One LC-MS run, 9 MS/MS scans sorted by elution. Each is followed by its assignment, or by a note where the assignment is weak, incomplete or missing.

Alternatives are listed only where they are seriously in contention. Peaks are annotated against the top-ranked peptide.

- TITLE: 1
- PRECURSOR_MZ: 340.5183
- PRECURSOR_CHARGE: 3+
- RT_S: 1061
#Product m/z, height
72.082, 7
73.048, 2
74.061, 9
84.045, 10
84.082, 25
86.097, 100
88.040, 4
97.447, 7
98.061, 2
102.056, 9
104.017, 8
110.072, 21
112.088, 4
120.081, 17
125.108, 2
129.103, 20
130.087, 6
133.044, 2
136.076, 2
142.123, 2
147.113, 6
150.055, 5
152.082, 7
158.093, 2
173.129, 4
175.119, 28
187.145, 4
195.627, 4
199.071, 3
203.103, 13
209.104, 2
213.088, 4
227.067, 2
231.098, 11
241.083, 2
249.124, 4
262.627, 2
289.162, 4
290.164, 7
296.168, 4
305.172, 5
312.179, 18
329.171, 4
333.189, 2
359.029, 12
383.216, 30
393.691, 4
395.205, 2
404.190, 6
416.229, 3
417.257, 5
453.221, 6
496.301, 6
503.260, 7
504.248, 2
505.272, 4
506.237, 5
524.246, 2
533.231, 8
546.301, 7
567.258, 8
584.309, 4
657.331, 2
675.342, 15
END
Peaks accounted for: 147.113 (y1 +K), 74.061 (y1++), 416.229 (y7++), 546.301 (b5), 675.342 (b6 +E), 129.103 (y1-H2O), 130.087 (y1-NH3), 657.331 (b6-H2O), 84.045 (E-H2O immonium), 84.082 (K-NH3 immonium), 86.097 (L/I immonium), 102.056 (E immonium), 120.081 (F immonium)
Top candidate: STLFPEPTK
Posterior probability: 0.35
Other contenders: something unlisted - 0.65

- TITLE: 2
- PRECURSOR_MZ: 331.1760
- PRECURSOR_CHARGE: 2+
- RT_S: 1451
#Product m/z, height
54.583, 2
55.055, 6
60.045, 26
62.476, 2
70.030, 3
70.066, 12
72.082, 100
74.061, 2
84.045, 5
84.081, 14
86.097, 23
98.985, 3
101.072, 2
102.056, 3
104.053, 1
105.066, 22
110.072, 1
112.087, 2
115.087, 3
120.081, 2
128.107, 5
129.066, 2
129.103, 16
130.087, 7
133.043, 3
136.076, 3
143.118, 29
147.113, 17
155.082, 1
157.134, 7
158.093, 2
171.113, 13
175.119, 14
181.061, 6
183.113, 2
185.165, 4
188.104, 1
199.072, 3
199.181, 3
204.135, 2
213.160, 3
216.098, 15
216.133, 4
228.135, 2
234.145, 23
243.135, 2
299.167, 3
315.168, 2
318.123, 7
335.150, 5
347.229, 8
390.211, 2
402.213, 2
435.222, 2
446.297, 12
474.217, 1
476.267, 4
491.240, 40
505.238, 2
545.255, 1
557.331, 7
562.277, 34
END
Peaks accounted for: 175.119 (y1 +R), 491.240 (y5), 562.277 (y6 +A), 171.113 (b2 +VA), 228.135 (b3 +G), 158.093 (y1-NH3), 474.217 (y5-NH3), 545.255 (y6-NH3), 143.118 (a2), 101.072 (int(AG-CO)), 129.066 (int(AG)), 72.082 (V immonium), 104.053 (M immonium), 112.087 (R-NH3 immonium)
Top candidate: VAGAMGR
Posterior probability: 0.90
Other contenders: n/a
Cleavages seen: 4 of 6
From protein: SUN domain-containing protein 1 (Sun1, Q9D666)
Organism: Mus musculus

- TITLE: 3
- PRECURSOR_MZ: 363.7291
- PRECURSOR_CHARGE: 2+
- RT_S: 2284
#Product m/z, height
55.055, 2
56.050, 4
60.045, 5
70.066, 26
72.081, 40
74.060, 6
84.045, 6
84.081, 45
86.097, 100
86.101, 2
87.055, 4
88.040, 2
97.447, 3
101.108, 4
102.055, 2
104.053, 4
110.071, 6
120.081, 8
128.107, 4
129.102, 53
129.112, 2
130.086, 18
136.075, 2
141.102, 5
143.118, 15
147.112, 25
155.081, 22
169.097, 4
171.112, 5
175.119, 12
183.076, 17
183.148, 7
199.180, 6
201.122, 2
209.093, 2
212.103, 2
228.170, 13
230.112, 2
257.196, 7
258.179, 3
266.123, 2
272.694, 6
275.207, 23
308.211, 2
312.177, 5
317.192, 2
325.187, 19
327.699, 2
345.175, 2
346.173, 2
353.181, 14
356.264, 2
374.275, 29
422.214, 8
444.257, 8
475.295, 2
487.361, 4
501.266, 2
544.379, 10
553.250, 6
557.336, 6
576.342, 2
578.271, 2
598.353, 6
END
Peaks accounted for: 147.112 (y1 +K), 275.207 (y2 +K), 374.275 (y3 +V), 487.361 (y4 +L), 544.379 (y5 +G), 272.694 (y5++), 308.211 (y6++ +A), 183.076 (b2 +[-17.0265]-QA), 353.181 (b4 +GL), 129.102 (y1-H2O), 130.086 (y1-NH3), 257.196 (y2-H2O), 258.179 (y2-NH3), 356.264 (y3-H2O), 84.045 (a1), 155.081 (a2), 212.103 (a3), 325.187 (a4), 143.118 (int(GL-CO)), 171.112 (int(GL)), 228.170 (int(VK)), 72.081 (V immonium), 84.081 (K-NH3 immonium), 86.097 (L/I immonium), 101.108 (K immonium)
Top candidate: [-17.0265]-QAGLVKK
Posterior probability: 0.99
Other contenders: n/a
Cleavages seen: 6 of 6

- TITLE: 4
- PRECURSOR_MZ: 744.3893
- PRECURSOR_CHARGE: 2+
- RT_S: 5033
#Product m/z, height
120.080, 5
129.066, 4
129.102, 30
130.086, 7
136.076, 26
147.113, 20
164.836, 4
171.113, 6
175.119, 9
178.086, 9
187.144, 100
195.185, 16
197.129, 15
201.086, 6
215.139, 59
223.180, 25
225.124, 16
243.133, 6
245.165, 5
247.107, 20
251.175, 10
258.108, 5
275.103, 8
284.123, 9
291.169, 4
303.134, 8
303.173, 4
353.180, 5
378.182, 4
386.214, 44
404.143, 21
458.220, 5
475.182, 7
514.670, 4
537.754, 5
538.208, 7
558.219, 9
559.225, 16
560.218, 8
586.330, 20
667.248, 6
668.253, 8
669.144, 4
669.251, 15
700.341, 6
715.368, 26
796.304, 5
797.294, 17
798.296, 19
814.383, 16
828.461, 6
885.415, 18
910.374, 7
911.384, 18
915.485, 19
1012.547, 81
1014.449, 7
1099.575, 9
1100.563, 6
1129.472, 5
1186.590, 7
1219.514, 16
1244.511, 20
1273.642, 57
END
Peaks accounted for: 175.119 (y1 +R), 386.214 (y4 +PGG), 586.330 (y6 +SL), 715.368 (y7 +E), 828.461 (y8 +I), 915.485 (y9 +S), 1012.547 (y10 +P), 1099.575 (y11 +S), 1186.590 (y12 +S), 1273.642 (y13 +S), 215.139 (b2 +TI), 197.129 (b2-H2O), 458.220 (b5-H2O), 187.144 (a2), 225.124 (int(IE-H2O)), 243.133 (int(IE))
Top candidate: TISSSPSIESLPGGR
Posterior probability: 0.99
Other contenders: n/a
Cleavages seen: 10 of 14
From protein: TBC1 domain family member 5 (Tbc1d5, Q80XQ2)
Organism: Mus musculus

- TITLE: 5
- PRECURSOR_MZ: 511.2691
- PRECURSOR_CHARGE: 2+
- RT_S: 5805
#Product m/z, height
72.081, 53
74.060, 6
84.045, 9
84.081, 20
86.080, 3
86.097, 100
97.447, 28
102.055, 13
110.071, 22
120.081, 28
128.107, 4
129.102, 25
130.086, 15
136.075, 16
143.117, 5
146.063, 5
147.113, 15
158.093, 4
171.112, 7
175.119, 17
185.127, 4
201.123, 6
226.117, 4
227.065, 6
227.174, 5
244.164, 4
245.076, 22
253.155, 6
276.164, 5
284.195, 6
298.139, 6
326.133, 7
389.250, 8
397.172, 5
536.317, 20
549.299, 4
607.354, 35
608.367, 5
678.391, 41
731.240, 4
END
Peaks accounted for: 175.119 (y1 +R), 276.164 (y2 +T), 389.250 (y3 +I), 536.317 (y4 +F), 607.354 (y5 +A), 678.391 (y6 +A), 245.076 (b2 +ED), 158.093 (y1-NH3), 227.065 (b2-H2O), 326.133 (b3-H2O), 397.172 (b4-H2O), 102.055 (a1), 143.117 (int(VA-CO)), 171.112 (int(VA)), 72.081 (V immonium), 74.060 (T immonium), 84.045 (E-H2O immonium), 86.097 (L/I immonium), 120.081 (F immonium)
Top candidate: EDVAAFITR
Posterior probability: 0.99
Other contenders: n/a
Cleavages seen: 7 of 8
From protein: Alanine aminotransferase 2 (Gpt2, Q8BGT5)
Organism: Mus musculus

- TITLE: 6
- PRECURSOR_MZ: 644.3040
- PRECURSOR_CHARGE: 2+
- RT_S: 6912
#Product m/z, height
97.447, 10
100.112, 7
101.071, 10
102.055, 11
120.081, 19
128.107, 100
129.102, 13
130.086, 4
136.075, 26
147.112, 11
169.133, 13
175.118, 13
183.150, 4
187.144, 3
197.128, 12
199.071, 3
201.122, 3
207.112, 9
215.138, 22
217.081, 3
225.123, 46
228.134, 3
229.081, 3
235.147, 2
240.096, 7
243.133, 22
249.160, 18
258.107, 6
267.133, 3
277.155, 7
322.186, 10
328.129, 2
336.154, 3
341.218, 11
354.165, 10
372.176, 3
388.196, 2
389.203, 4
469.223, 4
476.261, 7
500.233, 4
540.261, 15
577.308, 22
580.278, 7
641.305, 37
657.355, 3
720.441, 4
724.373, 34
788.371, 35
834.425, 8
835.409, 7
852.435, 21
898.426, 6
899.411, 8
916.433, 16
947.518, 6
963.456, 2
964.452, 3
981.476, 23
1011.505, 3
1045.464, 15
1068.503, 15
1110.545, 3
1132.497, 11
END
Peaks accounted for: 147.112 (y1 +K), 916.433 (y7), 1045.464 (y8 +E), 243.133 (b2 +LE), 372.176 (b3 +E), 500.233 (b4 +Q), 129.102 (y1-H2O), 130.086 (y1-NH3), 898.426 (y7-H2O), 899.411 (y7-NH3), 225.123 (b2-H2O), 354.165 (b3-H2O), 215.138 (a2), 101.071 (Q immonium), 102.055 (E immonium)
Top candidate: LEEQKC[+57.0215]HSEK
Posterior probability: 0.98
Other contenders: n/a
Cleavages seen: 4 of 9
From protein: Tripartite motif-containing protein 59 (Trim59, Q922Y2)
Organism: Mus musculus

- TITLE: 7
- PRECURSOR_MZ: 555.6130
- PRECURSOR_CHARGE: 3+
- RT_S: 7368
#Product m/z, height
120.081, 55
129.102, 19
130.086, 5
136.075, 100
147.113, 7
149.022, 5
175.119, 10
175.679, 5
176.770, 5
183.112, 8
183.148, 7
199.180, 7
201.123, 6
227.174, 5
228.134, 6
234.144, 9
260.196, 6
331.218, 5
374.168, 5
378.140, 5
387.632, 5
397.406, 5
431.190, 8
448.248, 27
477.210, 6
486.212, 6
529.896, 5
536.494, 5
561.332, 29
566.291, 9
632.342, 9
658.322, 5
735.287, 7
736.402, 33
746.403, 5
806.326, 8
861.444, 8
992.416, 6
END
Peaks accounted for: 175.119 (y1 +R), 448.248 (y4 +TAT), 561.332 (y5 +L), 378.140 (b3 +[-17.0265]-QHE), 477.210 (b4 +V), 735.287 (b6 +EE), 806.326 (b7 +A)
Top candidate: [-17.0265]-QHEVEEAANILTATR
Posterior probability: 0.99
Other contenders: n/a
Cleavages seen: 7 of 14
From protein: Arf-GAP with coiled-coil, ANK repeat and PH domain-containing protein 2 (Acap2, Q6ZQK5)
Organism: Mus musculus

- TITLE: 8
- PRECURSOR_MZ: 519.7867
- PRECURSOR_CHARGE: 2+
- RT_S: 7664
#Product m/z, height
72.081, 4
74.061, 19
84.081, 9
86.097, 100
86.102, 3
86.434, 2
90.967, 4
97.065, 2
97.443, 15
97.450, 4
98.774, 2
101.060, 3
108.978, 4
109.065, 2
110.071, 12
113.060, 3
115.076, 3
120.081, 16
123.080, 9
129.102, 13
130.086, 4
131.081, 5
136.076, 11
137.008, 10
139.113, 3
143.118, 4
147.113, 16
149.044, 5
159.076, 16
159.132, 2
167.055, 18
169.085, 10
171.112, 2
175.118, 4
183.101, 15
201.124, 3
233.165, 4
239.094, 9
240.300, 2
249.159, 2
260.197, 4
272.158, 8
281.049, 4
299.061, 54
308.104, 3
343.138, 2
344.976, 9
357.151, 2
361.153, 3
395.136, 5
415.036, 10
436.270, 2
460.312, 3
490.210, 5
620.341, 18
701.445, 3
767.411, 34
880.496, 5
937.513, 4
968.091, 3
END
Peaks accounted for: 147.113 (y1 +K), 260.197 (y2 +I), 460.312 (y4 +SL), 620.341 (y5 +C[+57.0215]), 767.411 (y6 +F), 880.496 (y7 +L), 937.513 (y8 +G), 159.076 (b2 +TG), 272.158 (b3 +L), 129.102 (y1-H2O), 130.086 (y1-NH3), 74.061 (a1), 131.081 (a2), 143.118 (int(GL-CO)), 171.112 (int(GL)), 201.124 (int(SL)), 308.104 (int(FC[+57.0215])), 361.153 (int(C[+57.0215]SL)), 395.136 (int(FC[+57.0215]S)), 84.081 (K-NH3 immonium), 86.097 (L/I immonium), 120.081 (F immonium)
Top candidate: TGLFC[+57.0215]SLIK
Posterior probability: 0.99
Other contenders: n/a
Cleavages seen: 7 of 8
From protein: Diacylglycerol kinase beta (Dgkb, Q6NS52)
Organism: Mus musculus

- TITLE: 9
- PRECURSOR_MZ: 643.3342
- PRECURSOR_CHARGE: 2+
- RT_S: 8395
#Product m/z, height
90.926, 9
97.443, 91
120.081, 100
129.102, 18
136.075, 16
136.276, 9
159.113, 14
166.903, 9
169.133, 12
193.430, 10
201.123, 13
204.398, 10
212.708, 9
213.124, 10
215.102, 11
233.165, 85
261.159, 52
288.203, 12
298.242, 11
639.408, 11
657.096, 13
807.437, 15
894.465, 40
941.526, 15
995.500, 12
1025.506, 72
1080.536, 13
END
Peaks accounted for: 288.203 (y2 +IR), 807.437 (y6), 894.465 (y7 +S), 1025.506 (y8 +M), 261.159 (b2 +FL), 233.165 (a2), 120.081 (F immonium), 136.075 (Y immonium)
Top candidate: FLMSYLNEIR
Posterior probability: 0.90
Other contenders: n/a
Cleavages seen: 4 of 9
From protein: Transforming growth factor-beta receptor-associated protein 1 (Tgfbrap1, Q3UR70)
Organism: Mus musculus

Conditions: The material is from Mus musculus. Experimental condition: material: whole brain lysate immunoprecipitate; treatment: anti-Gαo IP, GTPγS; dose: 100 µM nucleotide; extract: gel plug in-gel tryptic digest. Proteins were digested with trypsin. Instrument = Q Exactive Plus; fragmentation = HCD.